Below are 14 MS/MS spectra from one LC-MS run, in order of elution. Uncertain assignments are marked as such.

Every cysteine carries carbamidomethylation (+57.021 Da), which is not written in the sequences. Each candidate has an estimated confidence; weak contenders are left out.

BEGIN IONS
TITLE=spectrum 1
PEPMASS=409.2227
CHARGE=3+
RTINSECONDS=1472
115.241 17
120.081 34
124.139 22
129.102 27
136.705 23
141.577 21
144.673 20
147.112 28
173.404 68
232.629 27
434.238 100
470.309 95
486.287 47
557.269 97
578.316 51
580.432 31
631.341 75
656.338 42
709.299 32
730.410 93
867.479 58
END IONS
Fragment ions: y5 = 631.341, y6 = 730.410, y7 = 867.479, y7++ = 434.238
Rank 1: ASSLHVDEVIR - 0.90
Calculated monoisotopic mass: 1224.6463 Da; Cleavages seen: 3 of 10; From protein: Mycothiol acetyltransferase (mshD5, A0A0D8FW23); Neutral mass: 1224.646 Da

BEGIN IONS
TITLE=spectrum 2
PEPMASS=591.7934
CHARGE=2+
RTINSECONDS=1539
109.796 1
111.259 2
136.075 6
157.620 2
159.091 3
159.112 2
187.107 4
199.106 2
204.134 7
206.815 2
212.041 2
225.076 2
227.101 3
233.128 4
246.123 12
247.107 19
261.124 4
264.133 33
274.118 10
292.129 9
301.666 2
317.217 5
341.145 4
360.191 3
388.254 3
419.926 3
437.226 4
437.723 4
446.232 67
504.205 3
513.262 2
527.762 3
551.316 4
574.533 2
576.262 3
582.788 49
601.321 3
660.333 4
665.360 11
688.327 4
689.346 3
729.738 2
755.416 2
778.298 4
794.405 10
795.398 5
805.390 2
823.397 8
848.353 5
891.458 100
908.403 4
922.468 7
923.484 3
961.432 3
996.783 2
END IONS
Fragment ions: y2 = 204.134, y3 = 317.217, y4 = 388.254, y5 = 551.316, y6 = 665.360, y7 = 794.405, y8 = 891.458, y8++ = 446.232, y9++ = 527.762, b2 = 292.129, y2-NH3 = 187.107, y8-H2O++ = 437.226, y8-NH3++ = 437.723, b2-H2O = 274.118, b6-NH3 = 778.298, b7-H2O = 848.353, b8-H2O = 961.432, a2 = 264.133, parent-H2O++ = 582.788, int(PE-CO) = 199.106, int(PE) = 227.101, int(YP-CO) = 233.128, int(YP) = 261.124, int(PEN) = 341.145, int(YPEN) = 504.205, int(PENYAL) = 688.327, imm(Y) = 136.075
Rank 1: QYPENYALGK - 0.99
Calculated monoisotopic mass: 1181.5717 Da; Cleavages seen: 8 of 9; From protein: UDP-N-acetylmuramoyl-tripeptide--D-alanyl-D-alanine ligase (murF, A0A0D8FU40); Neutral mass: 1181.572 Da

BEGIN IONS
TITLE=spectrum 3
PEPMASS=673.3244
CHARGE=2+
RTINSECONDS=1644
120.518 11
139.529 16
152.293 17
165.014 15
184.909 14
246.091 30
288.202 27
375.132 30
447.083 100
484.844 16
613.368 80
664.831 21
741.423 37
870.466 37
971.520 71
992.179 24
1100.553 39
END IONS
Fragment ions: y2 = 288.202, y5 = 613.368, y6 = 741.423, y7 = 870.466, y8 = 971.520, y9 = 1100.553, b2 = 246.091, b3 = 375.132
Rank 1: MNETEQPVEIR - 0.99
Calculated monoisotopic mass: 1344.6344 Da; Cleavages seen: 6 of 10; From protein: Uncharacterized protein (FEAC_18700, A0A0D8FTE0); Neutral mass: 1344.634 Da

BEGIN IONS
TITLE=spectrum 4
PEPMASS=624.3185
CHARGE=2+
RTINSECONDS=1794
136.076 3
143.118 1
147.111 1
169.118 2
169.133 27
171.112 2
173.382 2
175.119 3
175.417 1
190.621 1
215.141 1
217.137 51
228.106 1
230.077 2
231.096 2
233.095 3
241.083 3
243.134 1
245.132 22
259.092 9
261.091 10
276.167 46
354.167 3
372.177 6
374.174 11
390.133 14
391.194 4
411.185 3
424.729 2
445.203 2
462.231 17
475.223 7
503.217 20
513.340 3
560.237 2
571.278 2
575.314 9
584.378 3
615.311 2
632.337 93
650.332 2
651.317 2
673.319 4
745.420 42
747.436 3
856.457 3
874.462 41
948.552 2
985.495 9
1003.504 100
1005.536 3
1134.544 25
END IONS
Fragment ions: y1 = 175.119, y2 = 276.167, y3 = 391.194, y4 = 462.231, y5 = 575.314, y6 = 632.337, y7 = 745.420, y8 = 874.462, y9 = 1003.504, y10 = 1134.544, b2 = 245.132, b3 = 374.174, b4 = 503.217, b6 = 673.319, y4-NH3 = 445.203, y8-H2O = 856.457, y9-H2O = 985.495, a2 = 217.137, a4 = 475.223, parent-H2O++ = 615.311, int(IG-CO) = 143.118, int(IG) = 171.112, int(EI-CO) = 215.141, int(EE-CO) = 231.096, int(ME-CO) = 233.095, int(EE-H2O) = 241.083, int(EI) = 243.134, int(EE) = 259.092, int(ME) = 261.091, int(EEI-H2O) = 354.167, int(EEI) = 372.177, int(MEE) = 390.133
Rank 1: IMEEIGIADTR - 0.99
Calculated monoisotopic mass: 1246.6227 Da; Cleavages seen: 10 of 10; From protein: Integration host factor-like helix-two turn-helix domain-containing protein (FEAC_19520, A0A0D8FVS0); Neutral mass: 1246.622 Da

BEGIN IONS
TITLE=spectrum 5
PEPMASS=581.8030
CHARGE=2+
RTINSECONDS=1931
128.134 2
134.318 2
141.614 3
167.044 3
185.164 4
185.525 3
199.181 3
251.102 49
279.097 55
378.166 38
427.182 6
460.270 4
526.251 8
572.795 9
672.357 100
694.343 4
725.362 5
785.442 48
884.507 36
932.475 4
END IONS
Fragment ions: y6 = 672.357, y7 = 785.442, y8 = 884.507, b2 = 279.097, b3 = 378.166, a2 = 251.102, parent-H2O++ = 572.795, int(PDDV) = 427.182, int(PDDVV) = 526.251
Rank 1: DYVIPDDVVK - 0.90
Calculated monoisotopic mass: 1161.5918 Da; Cleavages seen: 3 of 9; From protein: ATPase family associated with various cellular activities (AAA) (FEAC_27650, A0A0D8FQC2); Neutral mass: 1161.591 Da

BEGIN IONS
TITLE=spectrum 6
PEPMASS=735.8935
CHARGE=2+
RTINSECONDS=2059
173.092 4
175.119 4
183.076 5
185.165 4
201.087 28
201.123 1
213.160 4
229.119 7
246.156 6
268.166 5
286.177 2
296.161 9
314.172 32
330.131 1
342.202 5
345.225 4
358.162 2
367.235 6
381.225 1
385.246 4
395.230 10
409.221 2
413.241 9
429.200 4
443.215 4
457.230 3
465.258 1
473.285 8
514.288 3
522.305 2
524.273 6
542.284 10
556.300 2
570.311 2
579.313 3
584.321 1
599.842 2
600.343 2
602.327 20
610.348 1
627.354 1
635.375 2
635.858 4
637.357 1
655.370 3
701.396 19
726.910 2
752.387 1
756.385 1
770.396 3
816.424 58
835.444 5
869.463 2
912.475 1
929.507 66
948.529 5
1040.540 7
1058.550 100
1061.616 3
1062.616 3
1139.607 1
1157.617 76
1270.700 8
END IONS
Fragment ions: y1 = 175.119, y2 = 246.156, y3 = 345.225, y4 = 473.285, y5 = 602.327, y6 = 701.396, y7 = 816.424, y8 = 929.507, y8++ = 465.258, y9 = 1058.550, y10 = 1157.617, y10++ = 579.313, y11 = 1270.700, y11++ = 635.858, b2 = 201.087, b3 = 314.172, b4 = 413.241, b5 = 542.284, b6 = 655.370, b7 = 770.396, b8 = 869.463, y5-H2O = 584.321, y8-NH3 = 912.475, y9-H2O = 1040.540, y10-H2O = 1139.607, y10-H2O++ = 570.311, b2-H2O = 183.076, b3-H2O = 296.161, b4-H2O = 395.230, b5-H2O = 524.273, b6-H2O = 637.357, b7-H2O = 752.387, a2 = 173.092, a3 = 286.177, a4 = 385.246, a5 = 514.288, int(IV-CO) = 185.165, int(VE-CO) = 201.123, int(IV) = 213.160, int(VE) = 229.119, int(IVE) = 342.202, int(ELD) = 358.162, int(VELD) = 457.230
Rank 1: EAIVELDVEQVAR - 0.99
Calculated monoisotopic mass: 1469.7726 Da; Cleavages seen: 11 of 12; From protein: L-cysteine:1D-myo-inositol 2-amino-2-deoxy-alpha-D-glucopyranoside ligase (mshC, A0A0D8FY50); Neutral mass: 1469.772 Da

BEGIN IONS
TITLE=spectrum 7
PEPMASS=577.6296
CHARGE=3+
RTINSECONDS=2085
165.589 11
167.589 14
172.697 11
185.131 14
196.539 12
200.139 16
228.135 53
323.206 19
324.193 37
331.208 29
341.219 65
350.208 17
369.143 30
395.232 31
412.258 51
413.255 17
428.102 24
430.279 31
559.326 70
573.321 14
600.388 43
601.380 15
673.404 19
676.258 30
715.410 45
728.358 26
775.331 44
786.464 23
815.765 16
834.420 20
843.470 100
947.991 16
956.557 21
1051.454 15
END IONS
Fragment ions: y3 = 331.208, y4 = 430.279, y6 = 600.388, y7 = 715.410, y9 = 843.470, y10 = 956.557, b6 = 676.258, b7 = 775.331, y4-NH3 = 413.255, int(VLGA) = 341.219
Rank 1: MQSEAEVLGADGIVGVR - 0.90
Calculated monoisotopic mass: 1729.8669 Da; Cleavages seen: 7 of 16; From protein: Heavy metal-binding domain-containing protein (FEAC_28580, A0A0D8FQK1); Neutral mass: 1729.867 Da

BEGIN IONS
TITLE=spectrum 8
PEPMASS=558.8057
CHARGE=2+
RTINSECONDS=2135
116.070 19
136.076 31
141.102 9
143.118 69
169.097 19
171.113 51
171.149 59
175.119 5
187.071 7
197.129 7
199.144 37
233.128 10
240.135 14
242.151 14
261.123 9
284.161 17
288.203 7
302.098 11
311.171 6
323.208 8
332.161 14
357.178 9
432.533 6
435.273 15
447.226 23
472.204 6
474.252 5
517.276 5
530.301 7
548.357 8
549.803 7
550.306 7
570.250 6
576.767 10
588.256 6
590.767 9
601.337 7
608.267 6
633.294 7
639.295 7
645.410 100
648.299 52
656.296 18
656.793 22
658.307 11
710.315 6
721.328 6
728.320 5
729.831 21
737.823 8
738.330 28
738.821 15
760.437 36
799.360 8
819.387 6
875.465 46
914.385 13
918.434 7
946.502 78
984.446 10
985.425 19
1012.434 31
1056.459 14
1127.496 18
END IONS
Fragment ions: y1 = 175.119, y2 = 288.203, y3 = 435.273, y4 = 548.357, y5 = 645.410, y5++ = 323.208, y6 = 760.437, y7 = 875.465, y8 = 946.502, y9++ = 530.301, b2 = 171.113, b3 = 242.151, b4 = 357.178, b5 = 472.204, a2 = 143.118, parent-H2O++ = 549.803, int(AD) = 187.071, int(ADD) = 302.098, parent-H2O++ isotope = 550.306
Rank 1: GLADDPIFLR - 0.99
Calculated monoisotopic mass: 1115.5975 Da; Cleavages seen: 9 of 9; From protein: non-specific serine/threonine protein kinase (spk1, A0A0D8FWM5); Neutral mass: 1115.597 Da

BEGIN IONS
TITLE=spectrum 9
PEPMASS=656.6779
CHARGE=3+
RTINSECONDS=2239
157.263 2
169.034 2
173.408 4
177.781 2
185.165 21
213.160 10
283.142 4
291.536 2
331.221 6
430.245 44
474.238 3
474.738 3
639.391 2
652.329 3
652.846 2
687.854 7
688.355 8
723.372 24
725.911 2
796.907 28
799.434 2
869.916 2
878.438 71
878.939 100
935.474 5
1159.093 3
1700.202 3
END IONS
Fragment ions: y2 = 331.221, y11++ = 652.329, y12++ = 687.854, y13++ = 723.372, y14++ = 796.907, y15++ = 878.438, b2 = 213.160, y15-NH3++ = 869.916, a2 = 185.165, y12++ isotope = 688.355, y15++ isotope = 878.939
Rank 1: VIYFAANLVTSVDEDRR - 0.90
Calculated monoisotopic mass: 1967.0112 Da; Cleavages seen: 6 of 16; From protein: DNA-directed RNA polymerase subunit beta' (rpoC, A0A0D8FX28); Neutral mass: 1967.012 Da

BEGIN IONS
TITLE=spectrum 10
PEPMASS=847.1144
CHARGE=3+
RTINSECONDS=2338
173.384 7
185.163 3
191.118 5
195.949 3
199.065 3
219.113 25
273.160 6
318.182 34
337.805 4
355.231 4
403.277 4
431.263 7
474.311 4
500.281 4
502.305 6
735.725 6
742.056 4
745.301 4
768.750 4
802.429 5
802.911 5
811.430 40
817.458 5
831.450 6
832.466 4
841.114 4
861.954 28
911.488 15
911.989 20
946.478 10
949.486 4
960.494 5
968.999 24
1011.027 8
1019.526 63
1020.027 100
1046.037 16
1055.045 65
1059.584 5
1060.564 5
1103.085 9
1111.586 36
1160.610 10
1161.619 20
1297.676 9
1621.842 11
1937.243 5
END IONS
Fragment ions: y7 = 831.450, y8 = 946.478, y10 = 1160.610, y11 = 1297.676, y14 = 1621.842, y14++ = 811.430, y15++ = 861.954, y16++ = 911.488, y17++ = 968.999, y18++ = 1019.526, y19++ = 1055.045, y20++ = 1111.586, b2 = 219.113, b3 = 318.182, b4 = 431.263, b5 = 502.305, y14-H2O++ = 802.429, y14-NH3++ = 802.911, y17-NH3++ = 960.494, y19-H2O++ = 1046.037, a2 = 191.118, a5 = 474.311, parent-H2O+++ = 841.114, y16++ isotope = 911.989, y18++ isotope = 1020.027
Rank 1: FAVLATDVTPNLHTIDTTHVFAR - 0.99
Calculated monoisotopic mass: 2538.3231 Da; Cleavages seen: 12 of 22; From protein: Type I restriction enzyme EcoKI subunit R (FEAC_19760, A0A0D8FT05); Neutral mass: 2538.321 Da

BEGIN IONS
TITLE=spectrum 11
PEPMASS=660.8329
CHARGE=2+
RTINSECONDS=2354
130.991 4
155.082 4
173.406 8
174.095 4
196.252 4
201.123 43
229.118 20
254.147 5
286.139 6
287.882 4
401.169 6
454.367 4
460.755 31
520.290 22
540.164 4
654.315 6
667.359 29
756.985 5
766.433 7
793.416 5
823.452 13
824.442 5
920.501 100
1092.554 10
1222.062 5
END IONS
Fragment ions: y4 = 520.290, y5 = 667.359, y6 = 766.433, y7 = 823.452, y8 = 920.501, y8++ = 460.755, y10 = 1092.554, b2 = 229.118, b3 = 286.139, b4 = 401.169, b7 = 654.315, a2 = 201.123, int(PG) = 155.082
Rank 1: DLGDPGVFPFTR - 0.99
Calculated monoisotopic mass: 1319.6510 Da; Cleavages seen: 7 of 11; From protein: Methylmalonyl-CoA mutase (scpA1, A0A0D8FXW3); Neutral mass: 1319.651 Da

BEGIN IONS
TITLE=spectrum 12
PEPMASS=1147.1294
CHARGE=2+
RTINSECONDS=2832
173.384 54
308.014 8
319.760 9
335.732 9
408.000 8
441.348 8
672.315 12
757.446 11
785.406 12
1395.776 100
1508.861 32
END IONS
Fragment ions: y7 = 757.446, y13 = 1395.776, y14 = 1508.861, b7 = 785.406
Rank 1: SLVENEILPLEALDLDTPALK - 0.60
Neutral mass: 2292.244 Da

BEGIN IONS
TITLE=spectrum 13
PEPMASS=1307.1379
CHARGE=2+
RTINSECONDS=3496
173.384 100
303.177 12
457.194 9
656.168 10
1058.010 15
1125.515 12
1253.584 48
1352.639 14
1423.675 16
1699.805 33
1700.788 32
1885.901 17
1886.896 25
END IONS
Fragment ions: y2 = 303.177, y10 = 1125.515, y12 = 1253.584, y13 = 1352.639, y14 = 1423.675, y16 = 1699.805, y18 = 1885.901, y18 isotope = 1886.896
Rank 1: GETLDLVSVFEAVGAYATGSIDDQR - 0.90
Calculated monoisotopic mass: 2612.2606 Da; Cleavages seen: 7 of 24; From protein: Dihydroxy-acid dehydratase (ilvD, A0A0D8FWM1); Neutral mass: 2612.261 Da

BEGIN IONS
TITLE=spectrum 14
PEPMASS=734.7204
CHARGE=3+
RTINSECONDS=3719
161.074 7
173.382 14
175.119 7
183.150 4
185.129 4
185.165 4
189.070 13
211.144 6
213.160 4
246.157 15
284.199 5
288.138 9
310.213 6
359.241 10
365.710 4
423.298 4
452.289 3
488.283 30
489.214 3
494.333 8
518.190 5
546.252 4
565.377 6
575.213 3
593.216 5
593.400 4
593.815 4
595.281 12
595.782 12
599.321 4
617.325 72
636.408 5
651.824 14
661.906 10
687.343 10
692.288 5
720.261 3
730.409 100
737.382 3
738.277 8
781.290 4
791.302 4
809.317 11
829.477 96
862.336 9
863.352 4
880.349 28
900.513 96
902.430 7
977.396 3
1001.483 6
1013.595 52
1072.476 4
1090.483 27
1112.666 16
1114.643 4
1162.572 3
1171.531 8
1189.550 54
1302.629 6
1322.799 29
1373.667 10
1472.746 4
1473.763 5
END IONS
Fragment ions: y1 = 175.119, y2 = 246.157, y3 = 359.241, y4 = 488.283, y5 = 617.325, y6 = 730.409, y6++ = 365.710, y7 = 829.477, y8 = 900.513, y9 = 1013.595, y10 = 1112.666, y12 = 1322.799, y12++ = 661.906, b2 = 189.070, b3 = 288.138, b5 = 518.190, b6 = 575.213, b7 = 738.277, b8 = 809.317, b9 = 880.349, b10 = 977.396, b11 = 1090.483, b12 = 1189.550, b13 = 1302.629, b14 = 1373.667, b15 = 1472.746, y5-H2O = 599.321, b7-H2O = 720.261, b8-H2O = 791.302, b9-H2O = 862.336, b11-H2O = 1072.476, b12-H2O = 1171.531, a2 = 161.074, int(PL-CO) = 183.150, int(IA) = 185.129, int(LV-CO) = 185.165, int(PL) = 211.144, int(LV) = 213.160, int(VIA) = 284.199, int(PLV) = 310.213, int(PLVI) = 423.298, int(PLVIA) = 494.333, int(PLVIAV) = 593.400
Rank 1: GMVDDGYAAPLVIAVIEELAR - 0.99
Calculated monoisotopic mass: 2201.1402 Da; Cleavages seen: 18 of 20; From protein: Peptidase M20 dimerisation domain-containing protein (FEAC_27960, A0A0D8FQP2); Neutral mass: 2201.139 Da

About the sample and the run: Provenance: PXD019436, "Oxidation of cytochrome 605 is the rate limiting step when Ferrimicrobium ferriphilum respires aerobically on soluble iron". The origin of the sample is Ferrimicrobium acidiphilum DSM 19497. Conditions of this sample: strain: DSM 19497; material: cells. Proteins were proteolysed with trypsin. Setup: Orbitrap Fusion, HCD.